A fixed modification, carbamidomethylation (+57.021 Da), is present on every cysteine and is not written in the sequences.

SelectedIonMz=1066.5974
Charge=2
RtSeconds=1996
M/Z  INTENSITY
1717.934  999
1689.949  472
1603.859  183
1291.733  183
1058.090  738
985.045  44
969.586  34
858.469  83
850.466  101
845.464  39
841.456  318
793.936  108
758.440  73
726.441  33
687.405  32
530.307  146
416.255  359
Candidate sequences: {"RPYIPVDKYLEAGTLPTAK": "90%"}
PTMs: none; Molecular formula: C99H158N24O28; Bonds covered: 8 of 18; Measured neutral mass: 2131.180 Da; Order not shown by the fragments: R1-Y3, P5-V6, K8-E11, G13-T14, P16-K19
Assignments: {"416.255": "y(4)", "530.307": "b(4)", "687.405": "y(7)", "726.441": "b(6)", "758.440": "y(8)", "841.456": "b(7)", "850.466": "b(15)-NH3++", "858.469": "y(16)++", "1058.090": "prec-NH3++", "1291.733": "y(12)", "1603.859": "b(14)"}

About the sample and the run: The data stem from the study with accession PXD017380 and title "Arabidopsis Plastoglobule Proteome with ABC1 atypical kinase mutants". The material is from Arabidopsis thaliana. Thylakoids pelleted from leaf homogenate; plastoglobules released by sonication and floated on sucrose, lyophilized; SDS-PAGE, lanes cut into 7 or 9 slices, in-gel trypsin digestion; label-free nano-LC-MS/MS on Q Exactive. Sample details: strain: Col-0; time: 2.5 weeks growth; medium: soil, 16 hour photoperiod. Proteins were cut into peptides with trypsin. Measured on Q Exactive.